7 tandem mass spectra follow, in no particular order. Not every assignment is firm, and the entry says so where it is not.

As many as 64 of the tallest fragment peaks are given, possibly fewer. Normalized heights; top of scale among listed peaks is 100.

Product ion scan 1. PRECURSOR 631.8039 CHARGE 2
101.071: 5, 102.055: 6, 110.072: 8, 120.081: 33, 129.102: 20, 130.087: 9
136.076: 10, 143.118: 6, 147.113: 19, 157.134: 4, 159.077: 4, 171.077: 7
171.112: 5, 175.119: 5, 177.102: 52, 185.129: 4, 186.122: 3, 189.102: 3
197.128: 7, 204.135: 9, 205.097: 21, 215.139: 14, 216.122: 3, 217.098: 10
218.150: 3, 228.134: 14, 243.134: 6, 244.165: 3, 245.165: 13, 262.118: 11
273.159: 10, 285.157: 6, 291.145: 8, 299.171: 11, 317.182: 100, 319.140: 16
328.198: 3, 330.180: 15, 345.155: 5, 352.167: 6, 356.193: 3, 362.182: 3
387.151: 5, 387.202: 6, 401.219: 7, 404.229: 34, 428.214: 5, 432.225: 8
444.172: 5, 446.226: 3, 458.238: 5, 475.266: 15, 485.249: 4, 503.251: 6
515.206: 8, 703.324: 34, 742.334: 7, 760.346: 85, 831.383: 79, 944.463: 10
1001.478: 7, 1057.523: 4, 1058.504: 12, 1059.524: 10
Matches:
  GFGGLAGP(+15.99)SGEP(+15.99)GK: more likely than not
Fragment assignments:
101.071: 5 "?", 102.055: 6 "Imm-E", 110.072: 8 "?", 120.081: 33 "Imm-F", 129.102: 20 "y(1)-18", 130.087: 9 "y(1)-17"
136.076: 10 "?", 143.118: 6 "internal GL-28", 147.113: 19 "y(1)", 157.134: 4 "internal LA-28", 159.077: 4 "?", 171.077: 7 "internal GP(+15.99)"
171.112: 5 "internal GL", 175.119: 5 "?", 177.102: 52 "a(2)", 185.129: 4 "internal LA", 186.122: 3 "y(2)-18", 189.102: 3 "?"
197.128: 7 "?", 204.135: 9 "y(2)", 205.097: 21 "b(2)", 215.139: 14 "?", 216.122: 3 "?", 217.098: 10 "?"
218.150: 3 "?", 228.134: 14 "internal GGL", 243.134: 6 "?", 244.165: 3 "?", 245.165: 13 "?", 262.118: 11 "b(3)"
273.159: 10 "?", 285.157: 6 "?", 291.145: 8 "a(4)", 299.171: 11 "y(3)-18", 317.182: 100 "y(3)", 319.140: 16 "b(4)"
328.198: 3 "?", 330.180: 15 "?", 345.155: 5 "?", 352.167: 6 "y(7)^2+", 356.193: 3 "?", 362.182: 3 "?"
387.151: 5 "internal P(+15.99)SGE", 387.202: 6 "?", 401.219: 7 "?", 404.229: 34 "a(5)", 428.214: 5 "y(4)-18", 432.225: 8 "b(5)"
444.172: 5 "?", 446.226: 3 "y(4)", 458.238: 5 "?", 475.266: 15 "?", 485.249: 4 "b(6)-18", 503.251: 6 "y(5)"
515.206: 8 "?", 703.324: 34 "y(7)", 742.334: 7 "y(8)-18", 760.346: 85 "y(8)", 831.383: 79 "y(9)", 944.463: 10 "y(10)"
1001.478: 7 "y(11)", 1057.523: 4 "?", 1058.504: 12 "y(12)", 1059.524: 10 "?"

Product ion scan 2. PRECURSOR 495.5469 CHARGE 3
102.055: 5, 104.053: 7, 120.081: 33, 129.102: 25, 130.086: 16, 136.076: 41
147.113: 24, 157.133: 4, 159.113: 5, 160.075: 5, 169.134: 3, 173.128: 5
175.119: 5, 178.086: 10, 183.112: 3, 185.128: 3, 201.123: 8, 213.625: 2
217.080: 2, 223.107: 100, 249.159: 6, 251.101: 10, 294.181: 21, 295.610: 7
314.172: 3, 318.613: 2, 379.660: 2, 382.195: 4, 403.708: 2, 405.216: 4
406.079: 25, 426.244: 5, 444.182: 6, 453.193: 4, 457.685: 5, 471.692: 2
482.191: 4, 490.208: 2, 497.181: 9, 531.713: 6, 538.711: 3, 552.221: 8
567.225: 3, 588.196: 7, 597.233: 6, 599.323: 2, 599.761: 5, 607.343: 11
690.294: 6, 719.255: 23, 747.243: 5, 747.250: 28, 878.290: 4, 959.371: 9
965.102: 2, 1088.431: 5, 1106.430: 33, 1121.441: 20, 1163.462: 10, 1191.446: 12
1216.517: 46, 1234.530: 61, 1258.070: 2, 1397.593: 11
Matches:
  SYLSEEMLAEFK with a calcium ion in place of two protons (+37.947 Da) (unlocalised): highly likely
Protein: Troponin C, skeletal muscle (tnnc2.2, Q9I8U8)
Taxon: Danio rerio
Fragment assignments:
102.055: 5 "Imm-E", 104.053: 7 "Imm-M", 120.081: 33 "Imm-F", 129.102: 25 "y(1)-18", 130.086: 16 "y(1)-17", 136.076: 41 "Imm-Y"
147.113: 24 "y(1)", 157.133: 4 "internal LA-28", 159.113: 5 "?", 160.075: 5 "?", 169.134: 3 "?", 173.128: 5 "internal LS-28"
175.119: 5 "?", 178.086: 10 "?", 183.112: 3 "internal LS-18", 185.128: 3 "internal LA", 201.123: 8 "internal LS", 213.625: 2 "?"
217.080: 2 "internal SE", 223.107: 100 "a(2)", 249.159: 6 "?", 251.101: 10 "b(2)", 294.181: 21 "y(2)", 295.610: 7 "?"
314.172: 3 "internal LAE", 318.613: 2 "?", 379.660: 2 "?", 382.195: 4 "?", 403.708: 2 "?", 405.216: 4 "y(3)-18"
406.079: 25 "?", 426.244: 5 "?", 444.182: 6 "y(7)-18^2+", 453.193: 4 "y(7)^2+", 457.685: 5 "?", 471.692: 2 "?"
482.191: 4 "?", 490.208: 2 "?", 497.181: 9 "?", 531.713: 6 "?", 538.711: 3 "?", 552.221: 8 "y(9)-18^2+"
567.225: 3 "?", 588.196: 7 "?", 597.233: 6 "?", 599.323: 2 "?", 599.761: 5 "?", 607.343: 11 "y(5)"
690.294: 6 "y(11)-18^2+", 719.255: 23 "a(6)", 747.243: 5 "?", 747.250: 28 "b(6)", 878.290: 4 "b(7)", 959.371: 9 "?"
965.102: 2 "?", 1088.431: 5 "?", 1106.430: 33 "?", 1121.441: 20 "y(9)", 1163.462: 10 "a(10)", 1191.446: 12 "b(10)"
1216.517: 46 "y(10)-18", 1234.530: 61 "y(10)", 1258.070: 2 "?", 1397.593: 11 "y(11)"

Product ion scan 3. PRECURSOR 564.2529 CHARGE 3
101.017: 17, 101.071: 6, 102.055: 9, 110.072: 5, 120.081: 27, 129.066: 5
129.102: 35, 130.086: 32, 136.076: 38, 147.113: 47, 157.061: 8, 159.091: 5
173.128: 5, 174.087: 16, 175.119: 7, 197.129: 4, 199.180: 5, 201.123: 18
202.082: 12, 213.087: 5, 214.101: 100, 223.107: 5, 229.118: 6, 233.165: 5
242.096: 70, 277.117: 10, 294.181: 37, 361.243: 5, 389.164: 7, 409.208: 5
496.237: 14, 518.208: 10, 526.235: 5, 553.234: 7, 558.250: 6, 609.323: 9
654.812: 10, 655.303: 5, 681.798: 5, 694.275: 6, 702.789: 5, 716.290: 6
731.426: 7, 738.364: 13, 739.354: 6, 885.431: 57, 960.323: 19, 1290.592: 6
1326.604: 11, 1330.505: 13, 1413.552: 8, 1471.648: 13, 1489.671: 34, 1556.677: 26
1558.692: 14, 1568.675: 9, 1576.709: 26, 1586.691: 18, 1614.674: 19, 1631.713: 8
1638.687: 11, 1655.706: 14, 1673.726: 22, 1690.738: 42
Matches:
  NSYEEALDQLETLK with a calcium ion in place of two protons (+37.947 Da) (unlocalised): about even
  NSYEEALDQLETIK and a calcium ion in place of two protons (+37.947 Da), position not fixed by the fragments: about even
These differ only by I and L, which have the same mass.
Fragment assignments (top candidate):
101.017: 17 "?", 101.071: 6 "Imm-Q", 102.055: 9 "Imm-E", 110.072: 5 "?", 120.081: 27 "?", 129.066: 5 "?"
129.102: 35 "y(1)-18", 130.086: 32 "y(1)-17", 136.076: 38 "Imm-Y", 147.113: 47 "y(1)", 157.061: 8 "?", 159.091: 5 "?"
173.128: 5 "?", 174.087: 16 "a(2)", 175.119: 7 "?", 197.129: 4 "?", 199.180: 5 "?", 201.123: 18 "?"
202.082: 12 "b(2)", 213.087: 5 "?", 214.101: 100 "?", 223.107: 5 "?", 229.118: 6 "?", 233.165: 5 "?"
242.096: 70 "?", 277.117: 10 "?", 294.181: 37 "?", 361.243: 5 "y(3)", 389.164: 7 "?", 409.208: 5 "?"
496.237: 14 "?", 518.208: 10 "?", 526.235: 5 "?", 553.234: 7 "?", 558.250: 6 "precursor-18^3+", 609.323: 9 "?"
654.812: 10 "?", 655.303: 5 "?", 681.798: 5 "?", 694.275: 6 "b(6)", 702.789: 5 "?", 716.290: 6 "?"
731.426: 7 "y(6)", 738.364: 13 "?", 739.354: 6 "?", 885.431: 57 "?", 960.323: 19 "b(8)", 1290.592: 6 "?"
1326.604: 11 "y(11)", 1330.505: 13 "b(11)", 1413.552: 8 "b(12)-18", 1471.648: 13 "y(12)-18", 1489.671: 34 "y(12)", 1556.677: 26 "?"
1558.692: 14 "y(13)-18", 1568.675: 9 "?", 1576.709: 26 "y(13)", 1586.691: 18 "?", 1614.674: 19 "?", 1631.713: 8 "?"
1638.687: 11 "?", 1655.706: 14 "?", 1673.726: 22 "?", 1690.738: 42 "precursor"

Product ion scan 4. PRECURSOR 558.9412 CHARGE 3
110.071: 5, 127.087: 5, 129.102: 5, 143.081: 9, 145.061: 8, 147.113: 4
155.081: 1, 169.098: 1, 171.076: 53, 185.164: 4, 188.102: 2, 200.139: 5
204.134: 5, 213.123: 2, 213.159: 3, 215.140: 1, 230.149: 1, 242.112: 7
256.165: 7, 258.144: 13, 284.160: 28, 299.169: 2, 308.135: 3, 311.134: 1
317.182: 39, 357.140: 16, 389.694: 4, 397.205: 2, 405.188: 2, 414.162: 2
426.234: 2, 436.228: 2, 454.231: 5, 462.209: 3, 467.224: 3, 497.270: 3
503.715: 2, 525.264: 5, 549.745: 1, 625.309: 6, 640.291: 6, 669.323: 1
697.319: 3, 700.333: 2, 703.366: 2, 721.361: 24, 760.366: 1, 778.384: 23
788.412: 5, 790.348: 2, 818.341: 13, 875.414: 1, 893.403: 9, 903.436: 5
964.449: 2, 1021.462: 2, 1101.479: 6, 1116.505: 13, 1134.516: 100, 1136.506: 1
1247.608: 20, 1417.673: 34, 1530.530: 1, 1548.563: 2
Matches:
  SGLP(+15.99)GLP(+15.99)GADGPP(+15.99)GHP(+15.99)GK: more likely than not
Fragment assignments:
110.071: 5 "Imm-H", 127.087: 5 "internal GP-28", 129.102: 5 "y(1)-18", 143.081: 9 "internal P(+15.99)G-28", 145.061: 8 "b(2)", 147.113: 4 "y(1)"
155.081: 1 "internal GP", 169.098: 1 "?", 171.076: 53 "internal P(+15.99)G", 185.164: 4 "?", 188.102: 2 "?", 200.139: 5 "?"
204.134: 5 "y(2)", 213.123: 2 "?", 213.159: 3 "?", 215.140: 1 "?", 230.149: 1 "a(3)", 242.112: 7 "internal P(+15.99)GA"
256.165: 7 "?", 258.144: 13 "b(3)", 284.160: 28 "internal GLP(+15.99)", 299.169: 2 "y(3)-18", 308.135: 3 "internal P(+15.99)GH", 311.134: 1 "?"
317.182: 39 "y(3)", 357.140: 16 "internal P(+15.99)GAD", 389.694: 4 "y(8)^2+", 397.205: 2 "internal P(+15.99)GLP(+15.99)", 405.188: 2 "internal PP(+15.99)GH", 414.162: 2 "internal P(+15.99)GADG"
426.234: 2 "?", 436.228: 2 "y(4)-18", 454.231: 5 "internal P(+15.99)GLP(+15.99)G", 462.209: 3 "?", 467.224: 3 "?", 497.270: 3 "?"
503.715: 2 "?", 525.264: 5 "internal P(+15.99)GLP(+15.99)GA", 549.745: 1 "?", 625.309: 6 "?", 640.291: 6 "?", 669.323: 1 "?"
697.319: 3 "?", 700.333: 2 "y(15)-18^2+", 703.366: 2 "?", 721.361: 24 "y(7)", 760.366: 1 "?", 778.384: 23 "y(8)"
788.412: 5 "?", 790.348: 2 "?", 818.341: 13 "?", 875.414: 1 "?", 893.403: 9 "y(9)", 903.436: 5 "?"
964.449: 2 "y(10)", 1021.462: 2 "y(11)", 1101.479: 6 "?", 1116.505: 13 "y(12)-18", 1134.516: 100 "y(12)", 1136.506: 1 "?"
1247.608: 20 "y(13)", 1417.673: 34 "y(15)", 1530.530: 1 "?", 1548.563: 2 "?"

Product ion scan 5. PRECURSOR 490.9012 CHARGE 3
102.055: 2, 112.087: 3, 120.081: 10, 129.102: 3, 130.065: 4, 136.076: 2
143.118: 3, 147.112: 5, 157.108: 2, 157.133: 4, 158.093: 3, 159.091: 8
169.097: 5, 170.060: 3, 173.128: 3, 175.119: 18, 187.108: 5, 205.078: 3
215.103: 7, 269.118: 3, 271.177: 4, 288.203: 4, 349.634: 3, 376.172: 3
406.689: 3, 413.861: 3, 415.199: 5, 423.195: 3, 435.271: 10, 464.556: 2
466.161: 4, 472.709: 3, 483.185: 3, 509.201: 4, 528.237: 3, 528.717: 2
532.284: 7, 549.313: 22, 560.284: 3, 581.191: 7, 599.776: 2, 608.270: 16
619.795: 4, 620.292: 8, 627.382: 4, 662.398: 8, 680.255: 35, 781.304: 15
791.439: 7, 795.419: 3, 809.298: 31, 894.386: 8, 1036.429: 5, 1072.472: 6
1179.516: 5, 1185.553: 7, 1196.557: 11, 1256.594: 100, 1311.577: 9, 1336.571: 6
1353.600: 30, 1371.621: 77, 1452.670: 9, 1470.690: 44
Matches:
  VDALQDEINFLR, carrying a calcium ion in place of two protons (+37.947 Da) at an undetermined site: highly likely
Protein: Keratin 4 (krt4, F1QK60)
Taxon: Danio rerio
Fragment assignments:
102.055: 2 "Imm-E", 112.087: 3 "Imm-R-17", 120.081: 10 "Imm-F", 129.102: 3 "?", 130.065: 4 "?", 136.076: 2 "?"
143.118: 3 "?", 147.112: 5 "?", 157.108: 2 "y(1)-18", 157.133: 4 "?", 158.093: 3 "y(1)-17", 159.091: 8 "?"
169.097: 5 "?", 170.060: 3 "?", 173.128: 3 "?", 175.119: 18 "y(1)", 187.108: 5 "a(2)", 205.078: 3 "?"
215.103: 7 "b(2)", 269.118: 3 "?", 271.177: 4 "y(2)-17", 288.203: 4 "y(2)", 349.634: 3 "?", 376.172: 3 "?"
406.689: 3 "?", 413.861: 3 "?", 415.199: 5 "?", 423.195: 3 "?", 435.271: 10 "y(3)", 464.556: 2 "?"
466.161: 4 "internal ALQD(+37.95)", 472.709: 3 "y(7)^2+", 483.185: 3 "?", 509.201: 4 "?", 528.237: 3 "?", 528.717: 2 "?"
532.284: 7 "y(4)-17", 549.313: 22 "y(4)", 560.284: 3 "?", 581.191: 7 "?", 599.776: 2 "?", 608.270: 16 "?"
619.795: 4 "y(10)-18^2+", 620.292: 8 "y(10)-17^2+", 627.382: 4 "?", 662.398: 8 "y(5)", 680.255: 35 "b(6)", 781.304: 15 "a(7)"
791.439: 7 "y(6)", 795.419: 3 "?", 809.298: 31 "b(7)", 894.386: 8 "?", 1036.429: 5 "b(9)", 1072.472: 6 "y(8)"
1179.516: 5 "?", 1185.553: 7 "y(9)", 1196.557: 11 "?", 1256.594: 100 "y(10)", 1311.577: 9 "?", 1336.571: 6 "?"
1353.600: 30 "y(11)-18", 1371.621: 77 "y(11)", 1452.670: 9 "?", 1470.690: 44 "precursor"

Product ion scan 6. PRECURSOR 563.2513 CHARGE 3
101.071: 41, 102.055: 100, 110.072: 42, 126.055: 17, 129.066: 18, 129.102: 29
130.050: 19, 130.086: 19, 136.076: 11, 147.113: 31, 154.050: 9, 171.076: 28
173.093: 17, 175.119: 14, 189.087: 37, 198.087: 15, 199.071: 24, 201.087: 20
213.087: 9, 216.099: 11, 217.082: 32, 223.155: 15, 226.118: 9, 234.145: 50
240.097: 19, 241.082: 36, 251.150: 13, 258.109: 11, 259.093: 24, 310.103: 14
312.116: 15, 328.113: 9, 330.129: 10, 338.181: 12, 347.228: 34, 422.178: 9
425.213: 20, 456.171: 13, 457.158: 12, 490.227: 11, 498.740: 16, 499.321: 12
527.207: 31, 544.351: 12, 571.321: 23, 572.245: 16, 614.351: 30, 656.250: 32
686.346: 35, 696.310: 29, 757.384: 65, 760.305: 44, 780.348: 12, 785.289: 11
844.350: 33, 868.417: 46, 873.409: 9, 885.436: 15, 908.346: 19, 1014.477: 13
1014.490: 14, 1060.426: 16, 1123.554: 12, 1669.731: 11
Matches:
  QSEEAEEQAN(+0.98)SHLSK: almost certain
PTMs: deamidation on N10
Order not shown by the fragments: E3-E6, S11-H12
Fragment assignments:
101.071: 41 "a(1)", 102.055: 100 "Imm-E", 110.072: 42 "Imm-H", 126.055: 17 "?", 129.066: 18 "?", 129.102: 29 "y(1)-18"
130.050: 19 "?", 130.086: 19 "y(1)-17", 136.076: 11 "?", 147.113: 31 "y(1)", 154.050: 9 "?", 171.076: 28 "?"
173.093: 17 "internal EA-28", 175.119: 14 "?", 189.087: 37 "internal SE-28", 198.087: 15 "b(2)-18", 199.071: 24 "b(2)-17", 201.087: 20 "internal EA"
213.087: 9 "?", 216.099: 11 "b(2)", 217.082: 32 "internal SE", 223.155: 15 "internal HL-28", 226.118: 9 "?", 234.145: 50 "y(2)"
240.097: 19 "internal EQ-18", 241.082: 36 "internal EE-18", 251.150: 13 "internal HL", 258.109: 11 "internal EQ", 259.093: 24 "internal EE", 310.103: 14 "?"
312.116: 15 "internal EEA-18", 328.113: 9 "b(3)-17", 330.129: 10 "internal EEA", 338.181: 12 "internal SHL", 347.228: 34 "y(3)", 422.178: 9 "?"
425.213: 20 "internal SHLS", 456.171: 13 "b(4)-18", 457.158: 12 "b(4)-17", 490.227: 11 "?", 498.740: 16 "y(9)-18^2+", 499.321: 12 "?"
527.207: 31 "b(5)-18", 544.351: 12 "?", 571.321: 23 "y(5)", 572.245: 16 "?", 614.351: 30 "?", 656.250: 32 "b(6)-18"
686.346: 35 "y(6)", 696.310: 29 "?", 757.384: 65 "y(7)", 760.305: 44 "?", 780.348: 12 "y(14)^2+", 785.289: 11 "b(7)-18"
844.350: 33 "?", 868.417: 46 "y(8)-17", 873.409: 9 "?", 885.436: 15 "y(8)", 908.346: 19 "?", 1014.477: 13 "?"
1014.490: 14 "y(9)", 1060.426: 16 "?", 1123.554: 12 "?", 1669.731: 11 "?"

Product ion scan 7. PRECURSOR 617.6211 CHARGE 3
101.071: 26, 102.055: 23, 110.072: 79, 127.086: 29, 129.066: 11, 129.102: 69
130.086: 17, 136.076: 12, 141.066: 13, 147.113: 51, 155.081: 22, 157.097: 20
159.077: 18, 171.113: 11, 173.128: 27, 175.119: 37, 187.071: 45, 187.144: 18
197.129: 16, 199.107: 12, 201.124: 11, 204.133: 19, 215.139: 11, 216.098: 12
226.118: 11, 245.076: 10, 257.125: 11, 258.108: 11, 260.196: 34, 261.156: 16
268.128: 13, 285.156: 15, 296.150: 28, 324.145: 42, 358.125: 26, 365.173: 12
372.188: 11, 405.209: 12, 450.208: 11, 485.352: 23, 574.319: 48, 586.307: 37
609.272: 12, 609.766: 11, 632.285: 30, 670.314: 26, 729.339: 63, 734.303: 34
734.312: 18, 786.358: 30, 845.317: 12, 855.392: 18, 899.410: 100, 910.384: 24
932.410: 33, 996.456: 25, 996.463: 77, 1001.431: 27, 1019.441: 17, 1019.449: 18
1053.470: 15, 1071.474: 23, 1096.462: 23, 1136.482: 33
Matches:
  GEAGAQGVQGPP(+15.99)GPP(+15.99)GEEGK: more likely than not
Fragment assignments:
101.071: 26 "Imm-Q", 102.055: 23 "Imm-E", 110.072: 79 "?", 127.086: 29 "?", 129.066: 11 "?", 129.102: 69 "y(1)-18"
130.086: 17 "y(1)-17", 136.076: 12 "?", 141.066: 13 "?", 147.113: 51 "y(1)", 155.081: 22 "?", 157.097: 20 "?"
159.077: 18 "a(2)", 171.113: 11 "?", 173.128: 27 "?", 175.119: 37 "?", 187.071: 45 "b(2)", 187.144: 18 "?"
197.129: 16 "?", 199.107: 12 "?", 201.124: 11 "?", 204.133: 19 "y(2)", 215.139: 11 "?", 216.098: 12 "?"
226.118: 11 "?", 245.076: 10 "?", 257.125: 11 "internal GAQ", 258.108: 11 "b(3)", 260.196: 34 "?", 261.156: 16 "?"
268.128: 13 "internal GPP(+15.99)", 285.156: 15 "internal QGV", 296.150: 28 "?", 324.145: 42 "?", 358.125: 26 "?", 365.173: 12 "y(7)^2+"
372.188: 11 "?", 405.209: 12 "?", 450.208: 11 "y(9)^2+", 485.352: 23 "?", 574.319: 48 "?", 586.307: 37 "?"
609.272: 12 "?", 609.766: 11 "?", 632.285: 30 "y(6)", 670.314: 26 "b(8)", 729.339: 63 "y(7)", 734.303: 34 "?"
734.312: 18 "?", 786.358: 30 "y(8)", 845.317: 12 "?", 855.392: 18 "b(10)", 899.410: 100 "y(9)", 910.384: 24 "?"
932.410: 33 "?", 996.456: 25 "?", 996.463: 77 "y(10)", 1001.431: 27 "?", 1019.441: 17 "?", 1019.449: 18 "?"
1053.470: 15 "y(11)", 1071.474: 23 "?", 1096.462: 23 "?", 1136.482: 33 "?"

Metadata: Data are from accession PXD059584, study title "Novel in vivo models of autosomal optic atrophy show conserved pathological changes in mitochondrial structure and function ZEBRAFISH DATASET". Sample species: Danio rerio. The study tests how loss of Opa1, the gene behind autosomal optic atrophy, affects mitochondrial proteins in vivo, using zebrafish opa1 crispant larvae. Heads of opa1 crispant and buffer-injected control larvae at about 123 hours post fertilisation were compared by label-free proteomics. Protein cleavage by trypsin. For these measurements the instrument was Q Exactive. Note that fragments of known charge are reported as if singly charged.